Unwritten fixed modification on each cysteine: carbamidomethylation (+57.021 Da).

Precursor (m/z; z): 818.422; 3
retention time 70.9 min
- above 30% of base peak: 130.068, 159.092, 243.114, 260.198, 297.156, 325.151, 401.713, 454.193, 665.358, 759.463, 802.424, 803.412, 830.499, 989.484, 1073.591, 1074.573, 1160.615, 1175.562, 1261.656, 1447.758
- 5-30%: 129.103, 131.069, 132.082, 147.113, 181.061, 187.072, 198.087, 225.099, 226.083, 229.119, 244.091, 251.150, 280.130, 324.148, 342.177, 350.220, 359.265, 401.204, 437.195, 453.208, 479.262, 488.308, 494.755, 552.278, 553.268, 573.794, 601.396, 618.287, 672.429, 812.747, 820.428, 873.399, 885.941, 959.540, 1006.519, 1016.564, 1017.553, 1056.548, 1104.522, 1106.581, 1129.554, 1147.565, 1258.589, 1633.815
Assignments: 129.103 is y1-18 | 147.113 is y1 | 159.092 is immonium W | 187.072 is GE internal | 225.099 is b2-18 | 226.083 is b2-17 | 229.119 is VE internal | 244.091 is GGE internal | 251.150 is LH internal | 260.198 is y2 | 324.148 is HW internal | 325.151 is b3-17 | 342.177 is b3 | 350.220 is VLH internal | 359.265 is y3 | 401.204 is SALE internal | 401.713 is b7-18(2+) | 453.208 is b4-18 | 454.193 is b4-17 | 479.262 is EVLH internal | 488.308 is y4 | 494.755 is b8-18(2+) | 552.278 is b5-18 | 553.268 is b5-17 | 601.396 is y5 | 665.358 is b6-18 | 672.429 is y6 | 759.463 is y7 | 802.424 is b7-18 | 803.412 is b7-17 | 812.747 is p-17(3+) | 820.428 is b7 | 830.499 is y8 | 885.941 is y16(2+) | 959.540 is y9 | 989.484 is b8-17 | 1006.519 is b8 | 1016.564 is y10 | 1056.548 is y19(2+) | 1073.591 is y11 | 1160.615 is y12 | 1175.562 is b9-17 | 1261.656 is y13 | 1447.758 is y14 | 1633.815 is y15
Rank 1: QNVEVLHWWTSGGEASALEVLK (secure)
PTMs: none | Elemental formula: C111H169N29O34 | Matched intensity: 75% | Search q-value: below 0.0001 | From protein: Probable sugar-binding periplasmic protein (BruAb2_0537, O06875) | Species: Brucella abortus | Order not fixed by the main ion series: Q1-V3, E4-L6

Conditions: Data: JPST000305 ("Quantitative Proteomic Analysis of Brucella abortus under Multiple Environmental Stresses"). Biological source: Brucella abortus. Proteins were cut into peptides with trypsin. The instrument was Q Exactive.